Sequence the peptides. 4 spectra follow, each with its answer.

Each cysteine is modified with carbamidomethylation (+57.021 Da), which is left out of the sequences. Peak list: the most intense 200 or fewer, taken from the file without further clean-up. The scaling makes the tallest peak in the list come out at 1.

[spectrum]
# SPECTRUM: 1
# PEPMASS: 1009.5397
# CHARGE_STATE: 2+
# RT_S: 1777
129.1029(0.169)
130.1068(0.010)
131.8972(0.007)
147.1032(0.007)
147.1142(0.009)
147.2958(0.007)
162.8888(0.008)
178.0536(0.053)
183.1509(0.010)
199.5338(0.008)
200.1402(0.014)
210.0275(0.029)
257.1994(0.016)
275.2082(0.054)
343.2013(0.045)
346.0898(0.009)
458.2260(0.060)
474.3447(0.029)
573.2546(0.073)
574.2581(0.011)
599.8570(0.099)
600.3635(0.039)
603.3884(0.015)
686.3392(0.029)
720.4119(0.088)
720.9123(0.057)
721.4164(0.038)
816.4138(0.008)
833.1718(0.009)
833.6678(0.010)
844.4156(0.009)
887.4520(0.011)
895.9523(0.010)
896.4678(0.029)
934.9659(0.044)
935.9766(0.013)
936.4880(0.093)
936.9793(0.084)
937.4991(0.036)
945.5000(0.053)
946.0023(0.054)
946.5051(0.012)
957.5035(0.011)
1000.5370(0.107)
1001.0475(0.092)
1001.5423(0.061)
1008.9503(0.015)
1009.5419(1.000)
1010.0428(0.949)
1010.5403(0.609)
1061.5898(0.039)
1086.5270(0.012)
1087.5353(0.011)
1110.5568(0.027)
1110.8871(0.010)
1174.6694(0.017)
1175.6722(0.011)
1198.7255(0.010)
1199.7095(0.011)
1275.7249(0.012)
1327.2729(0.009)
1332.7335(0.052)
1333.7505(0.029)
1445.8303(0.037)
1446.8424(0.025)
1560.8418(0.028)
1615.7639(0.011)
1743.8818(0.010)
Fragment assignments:
m/z 1009.5419: parent^2
m/z 1010.0428: parent^2 13C
m/z 1010.5403: parent^2 13C2
m/z 129.1029: y1-H2O
m/z 1000.5370: parent-H2O^2
m/z 936.4880: b17^2
m/z 1001.0475: parent-H2O^2 13C
m/z 573.2546: b5
m/z 1001.5423: parent-H2O^2 13C2
m/z 458.2260: b4
m/z 946.0023: y17^2 13C
m/z 275.2082: y2
m/z 945.5000: y17^2
m/z 1332.7335: y12
m/z 343.2013: b3
m/z 1061.5898: y9
m/z 1445.8303: y13
m/z 686.3392: b6
m/z 474.3447: y4
m/z 1560.8418: y14
m/z 1446.8424: y13 13C
m/z 1174.6694: y10
m/z 257.1994: y2-H2O
m/z 603.3884: y5
m/z 200.1402: int(AK)
m/z 946.5051: y17^2 13C2
m/z 1275.7249: y11
m/z 1086.5270: b10
m/z 887.4520: y16-NH3^2
m/z 574.2581: b5 13C
m/z 957.5035: b9
m/z 1087.5353: b10 13C
m/z 1615.7639: b15
m/z 1175.6722: y10 13C
m/z 1743.8818: b16
m/z 130.1068: y1-H2O 13C
m/z 895.9523: y16^2
m/z 346.0898: int(DDD)
m/z 844.4156: b8
m/z 147.1142: y1
m/z 816.4138: a8
Possible peptides:
  KVDDDLGTIESLEEAKKK (0.99)
Chemical formula: C86H148N22O33; Theoretical neutral mass: 2017.0579 Da; Mass error: +3.4 ppm; Species: Homo sapiens; Order not shown by the fragments: S11-E13

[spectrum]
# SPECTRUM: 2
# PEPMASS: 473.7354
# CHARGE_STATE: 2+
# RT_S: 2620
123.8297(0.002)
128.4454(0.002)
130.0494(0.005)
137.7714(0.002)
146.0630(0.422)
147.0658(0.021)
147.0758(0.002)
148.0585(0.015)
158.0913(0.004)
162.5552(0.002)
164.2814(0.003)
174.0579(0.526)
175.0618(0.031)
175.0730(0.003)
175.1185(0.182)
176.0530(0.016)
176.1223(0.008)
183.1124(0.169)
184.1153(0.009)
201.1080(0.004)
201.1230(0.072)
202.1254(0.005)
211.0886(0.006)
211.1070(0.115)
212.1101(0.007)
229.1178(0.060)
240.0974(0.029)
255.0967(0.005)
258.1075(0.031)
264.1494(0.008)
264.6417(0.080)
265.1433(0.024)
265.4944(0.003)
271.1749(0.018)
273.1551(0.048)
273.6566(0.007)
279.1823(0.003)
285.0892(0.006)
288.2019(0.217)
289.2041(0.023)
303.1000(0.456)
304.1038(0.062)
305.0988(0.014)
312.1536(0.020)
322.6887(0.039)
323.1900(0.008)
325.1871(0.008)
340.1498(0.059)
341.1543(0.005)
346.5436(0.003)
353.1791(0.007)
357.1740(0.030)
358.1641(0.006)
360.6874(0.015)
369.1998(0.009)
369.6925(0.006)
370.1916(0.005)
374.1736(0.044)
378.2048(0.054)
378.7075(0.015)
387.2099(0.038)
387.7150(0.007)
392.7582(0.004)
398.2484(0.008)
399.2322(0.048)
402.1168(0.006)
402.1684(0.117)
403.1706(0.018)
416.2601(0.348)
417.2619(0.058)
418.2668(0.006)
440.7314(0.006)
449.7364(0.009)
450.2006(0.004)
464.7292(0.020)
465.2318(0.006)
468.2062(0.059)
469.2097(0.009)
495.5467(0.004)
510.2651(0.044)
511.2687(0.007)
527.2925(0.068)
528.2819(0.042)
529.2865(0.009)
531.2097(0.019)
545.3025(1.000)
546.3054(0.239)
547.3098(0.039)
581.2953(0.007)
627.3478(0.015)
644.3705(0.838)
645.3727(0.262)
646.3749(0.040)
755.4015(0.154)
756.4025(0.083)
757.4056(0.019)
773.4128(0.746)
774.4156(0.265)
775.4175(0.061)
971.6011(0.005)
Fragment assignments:
m/z 545.3025: y4
m/z 644.3705: y5
m/z 773.4128: y6
m/z 174.0579: b1
m/z 303.1000: b2
m/z 146.0630: a1
m/z 416.2601: y3
m/z 774.4156: y6 13C
m/z 645.3727: y5 13C
m/z 546.3054: y4 13C
m/z 288.2019: y2
m/z 175.1185: y1
m/z 755.4015: y6-H2O
m/z 402.1684: b3
m/z 211.1070: int(EV-H2O)
m/z 756.4025: y6-H2O 13C
m/z 264.6417: y4-NH3^2
m/z 201.1230: int(EV-CO)
m/z 527.2925: y4-H2O
m/z 304.1038: b2 13C
m/z 775.4175: y6 13C2
m/z 229.1178: int(EV)
m/z 417.2619: y3 13C
m/z 378.2048: y6-H2O^2
m/z 399.2322: y3-NH3
m/z 273.1551: y4^2
m/z 374.1736: a3
m/z 646.3749: y5 13C2
m/z 322.6887: y5^2
m/z 547.3098: y4 13C2
m/z 387.2099: y6^2
m/z 175.0618: b1 13C
m/z 258.1075: int(EQ)
m/z 357.1740: int(VEQ)
m/z 240.0974: int(EQ-H2O)
m/z 265.1433: y4-NH3^2 13C
m/z 289.2041: y2 13C
m/z 147.0658: a1 13C
m/z 464.7292: parent-H2O^2
m/z 531.2097: b4
m/z 757.4056: y6-H2O 13C2
m/z 403.1706: b3 13C
m/z 271.1749: y2-NH3
m/z 627.3478: y5-NH3
m/z 378.7075: y6-H2O^2 13C
m/z 176.1223: y1 13C
m/z 323.1900: y5^2 13C
m/z 398.2484: y3-H2O
m/z 264.1494: y4-H2O^2
m/z 212.1101: int(EV-H2O) 13C
m/z 273.6566: y4^2 13C
m/z 387.7150: y6^2 13C
m/z 285.0892: b2-H2O
m/z 465.2318: parent-H2O^2 13C
m/z 418.2668: y3 13C2
m/z 202.1254: int(EV-CO) 13C
m/z 158.0913: y1-NH3
Possible peptides:
  (ac)-MEVEQLR (0.99)
Chemical formula: C39H67N11O14S; Theoretical neutral mass: 945.4590 Da; Mass error: -2.9 ppm; Species: Homo sapiens; Order not shown by the fragments: none

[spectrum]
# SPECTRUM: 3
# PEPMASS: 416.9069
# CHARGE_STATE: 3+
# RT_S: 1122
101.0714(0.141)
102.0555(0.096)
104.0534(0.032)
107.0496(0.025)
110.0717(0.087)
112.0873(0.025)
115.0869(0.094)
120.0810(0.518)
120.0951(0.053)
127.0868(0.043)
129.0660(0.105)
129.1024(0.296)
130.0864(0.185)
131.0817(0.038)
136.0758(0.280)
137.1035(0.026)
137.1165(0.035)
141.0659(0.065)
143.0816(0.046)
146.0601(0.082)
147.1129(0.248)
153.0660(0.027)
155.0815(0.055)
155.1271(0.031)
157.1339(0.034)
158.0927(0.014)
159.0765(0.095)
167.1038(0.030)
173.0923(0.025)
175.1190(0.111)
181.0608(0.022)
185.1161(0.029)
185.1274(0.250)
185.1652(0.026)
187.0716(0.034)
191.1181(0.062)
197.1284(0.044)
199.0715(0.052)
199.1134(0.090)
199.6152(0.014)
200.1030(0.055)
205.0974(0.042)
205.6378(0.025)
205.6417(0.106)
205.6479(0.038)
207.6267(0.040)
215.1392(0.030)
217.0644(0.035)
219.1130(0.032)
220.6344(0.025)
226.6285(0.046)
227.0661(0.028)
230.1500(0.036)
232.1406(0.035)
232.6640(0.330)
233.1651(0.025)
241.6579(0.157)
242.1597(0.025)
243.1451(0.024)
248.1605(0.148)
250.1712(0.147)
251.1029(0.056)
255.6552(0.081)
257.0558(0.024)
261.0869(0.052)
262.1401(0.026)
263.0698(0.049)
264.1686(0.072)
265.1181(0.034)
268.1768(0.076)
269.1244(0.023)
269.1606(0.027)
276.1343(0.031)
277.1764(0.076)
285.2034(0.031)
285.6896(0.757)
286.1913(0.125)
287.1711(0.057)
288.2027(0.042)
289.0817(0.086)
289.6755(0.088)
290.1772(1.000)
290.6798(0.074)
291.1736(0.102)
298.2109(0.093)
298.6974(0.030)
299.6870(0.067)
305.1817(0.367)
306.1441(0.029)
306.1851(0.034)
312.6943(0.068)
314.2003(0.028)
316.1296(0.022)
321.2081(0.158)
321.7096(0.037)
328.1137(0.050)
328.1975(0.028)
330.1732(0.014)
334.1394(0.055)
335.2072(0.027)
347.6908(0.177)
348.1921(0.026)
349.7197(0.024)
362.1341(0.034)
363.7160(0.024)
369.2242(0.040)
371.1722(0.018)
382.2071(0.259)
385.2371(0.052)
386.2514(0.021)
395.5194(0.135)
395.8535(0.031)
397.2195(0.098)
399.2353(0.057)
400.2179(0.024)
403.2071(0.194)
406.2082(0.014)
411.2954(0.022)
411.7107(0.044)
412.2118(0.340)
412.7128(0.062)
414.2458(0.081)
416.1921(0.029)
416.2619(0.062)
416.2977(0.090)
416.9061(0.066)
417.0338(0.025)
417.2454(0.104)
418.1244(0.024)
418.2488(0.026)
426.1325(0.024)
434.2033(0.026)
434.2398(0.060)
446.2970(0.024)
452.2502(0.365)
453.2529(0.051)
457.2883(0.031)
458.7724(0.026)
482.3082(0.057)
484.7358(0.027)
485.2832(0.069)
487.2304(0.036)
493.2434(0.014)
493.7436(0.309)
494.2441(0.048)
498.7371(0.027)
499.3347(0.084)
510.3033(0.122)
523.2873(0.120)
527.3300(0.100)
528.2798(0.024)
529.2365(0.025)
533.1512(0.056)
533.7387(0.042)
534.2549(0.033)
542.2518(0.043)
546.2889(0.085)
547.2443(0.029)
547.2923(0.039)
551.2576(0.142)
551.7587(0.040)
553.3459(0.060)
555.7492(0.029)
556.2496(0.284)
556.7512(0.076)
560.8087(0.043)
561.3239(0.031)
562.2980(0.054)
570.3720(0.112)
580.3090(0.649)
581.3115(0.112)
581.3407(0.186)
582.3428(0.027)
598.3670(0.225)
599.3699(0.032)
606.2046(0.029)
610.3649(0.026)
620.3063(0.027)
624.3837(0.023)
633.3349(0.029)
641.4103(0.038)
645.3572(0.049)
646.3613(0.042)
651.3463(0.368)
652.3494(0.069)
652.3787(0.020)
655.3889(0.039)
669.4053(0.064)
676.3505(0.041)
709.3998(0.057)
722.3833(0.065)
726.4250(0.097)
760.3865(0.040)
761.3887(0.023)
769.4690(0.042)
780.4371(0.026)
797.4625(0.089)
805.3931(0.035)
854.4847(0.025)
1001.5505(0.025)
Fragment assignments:
m/z 580.3090: y6
m/z 120.0810: imm(F)
m/z 651.3463: y7
m/z 305.1817: y3
m/z 452.2502: y4
m/z 129.1024: y1-H2O
m/z 147.1129: y1
m/z 598.3670: b5
m/z 581.3407: b5-NH3
m/z 130.0864: y1-NH3
m/z 248.1605: y2
m/z 510.3033: b4-NH3
m/z 523.2873: y5
m/z 570.3720: a5
m/z 581.3115: y6 13C
m/z 291.1736: b5-NH3^2
m/z 527.3300: b4
m/z 397.2195: b3-NH3
m/z 726.4250: b7
m/z 102.0555: imm(E)
m/z 199.1134: b3-NH3^2
m/z 797.4625: b8
m/z 499.3347: a4
m/z 255.6552: b4-NH3^2
m/z 414.2458: b3
m/z 268.1768: b2-NH3
m/z 264.1686: b4^2
m/z 652.3494: y7 13C
m/z 299.6870: b5^2
m/z 416.9061: parent^3
m/z 722.3833: y8
m/z 669.4053: b6
m/z 434.2398: y4-H2O
m/z 399.2353: b8^2
m/z 709.3998: b7-NH3
m/z 287.1711: y3-H2O
m/z 200.1030: int(AAG)
m/z 562.2980: y6-H2O
m/z 453.2529: y4 13C
m/z 226.6285: y4^2
m/z 560.8087: y11^2
m/z 769.4690: a8
m/z 207.6267: b3^2
m/z 641.4103: a6
m/z 230.1500: y2-H2O
m/z 306.1851: y3 13C
m/z 599.3699: b5 13C
m/z 276.1343: int(GAF)
m/z 285.2034: b2
m/z 633.3349: y7-H2O
m/z 306.1441: int(FGT)
m/z 335.2072: b6^2
m/z 582.3428: b5-NH3 13C
m/z 780.4371: b8-NH3
m/z 112.0873: imm(R-NH3)
m/z 1001.5505: b10
m/z 363.7160: b7^2
m/z 386.2514: a3
m/z 652.3787: b6-NH3
m/z 199.6152: b3-NH3^2 13C
Possible peptides:
  KRELAAGAFGTK (0.99)
Chemical formula: C55H93N17O16; Theoretical neutral mass: 1247.6986 Da; Mass error: +0.2 ppm; Species: Homo sapiens; Order not shown by the fragments: none

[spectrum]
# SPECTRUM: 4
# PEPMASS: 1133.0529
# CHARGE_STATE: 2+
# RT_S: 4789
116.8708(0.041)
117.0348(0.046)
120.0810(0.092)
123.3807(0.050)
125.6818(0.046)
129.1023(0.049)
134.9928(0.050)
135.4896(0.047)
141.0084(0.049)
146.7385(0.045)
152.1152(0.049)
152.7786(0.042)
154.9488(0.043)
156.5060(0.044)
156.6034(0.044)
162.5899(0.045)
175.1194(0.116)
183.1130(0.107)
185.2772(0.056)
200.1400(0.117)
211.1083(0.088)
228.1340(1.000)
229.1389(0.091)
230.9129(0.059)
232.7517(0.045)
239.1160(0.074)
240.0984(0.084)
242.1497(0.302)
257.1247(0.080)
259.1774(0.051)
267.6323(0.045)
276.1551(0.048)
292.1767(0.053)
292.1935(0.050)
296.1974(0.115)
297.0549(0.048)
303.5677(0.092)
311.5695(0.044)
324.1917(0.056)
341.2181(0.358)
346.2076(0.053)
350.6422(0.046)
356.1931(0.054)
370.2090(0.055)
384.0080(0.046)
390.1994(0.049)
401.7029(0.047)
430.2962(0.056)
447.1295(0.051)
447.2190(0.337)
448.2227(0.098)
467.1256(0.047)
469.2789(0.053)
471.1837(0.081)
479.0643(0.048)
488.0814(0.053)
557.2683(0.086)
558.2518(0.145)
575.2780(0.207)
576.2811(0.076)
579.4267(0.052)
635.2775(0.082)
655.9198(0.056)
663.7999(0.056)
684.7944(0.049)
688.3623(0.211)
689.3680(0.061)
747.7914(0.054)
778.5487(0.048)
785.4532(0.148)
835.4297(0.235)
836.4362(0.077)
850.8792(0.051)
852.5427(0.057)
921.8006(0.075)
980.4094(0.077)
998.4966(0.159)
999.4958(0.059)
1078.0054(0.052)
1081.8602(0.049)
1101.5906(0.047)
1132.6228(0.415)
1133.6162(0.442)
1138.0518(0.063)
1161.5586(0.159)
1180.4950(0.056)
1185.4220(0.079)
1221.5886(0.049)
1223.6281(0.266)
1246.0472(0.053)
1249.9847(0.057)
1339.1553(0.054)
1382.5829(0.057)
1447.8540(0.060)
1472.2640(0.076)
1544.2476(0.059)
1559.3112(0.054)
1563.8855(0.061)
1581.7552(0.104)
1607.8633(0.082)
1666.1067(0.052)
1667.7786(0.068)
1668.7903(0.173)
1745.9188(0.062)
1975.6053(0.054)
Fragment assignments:
m/z 228.1340: b2
m/z 341.2181: b3
m/z 447.2190: y4
m/z 835.4297: y7
m/z 688.3623: y6
m/z 575.2780: y5
m/z 1668.7903: y14 13C
m/z 998.4966: y8
m/z 1161.5586: y9
m/z 558.2518: y5-NH3
m/z 200.1400: a2
m/z 448.2227: y4 13C
m/z 120.0810: imm(F)
m/z 229.1389: b2 13C
m/z 211.1083: b2-NH3
m/z 557.2683: y5-H2O
m/z 836.4362: y7 13C
m/z 576.2811: y5 13C
m/z 1667.7786: y14
m/z 689.3680: y6 13C
m/z 999.4958: y8 13C
m/z 324.1917: b3-NH3
m/z 370.2090: int(LQQ)
m/z 356.1931: int(NLQ)
m/z 469.2789: b4
m/z 390.1994: y3
m/z 129.1023: y1-H2O
m/z 276.1551: y2
Possible peptides:
  LNLQQSGSFQYYFLQGNEK picked at isotope +1 (0.90)
Chemical formula: C103H150N26O32; Theoretical neutral mass: 2263.0909 Da; Species: Homo sapiens; Order not shown by the fragments: L1-N2, S6-Q10, E18-K19

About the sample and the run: The sample analysed here came from Homo sapiens. Protein digestion was performed with trypsin. Acquired with HCD fragmentation.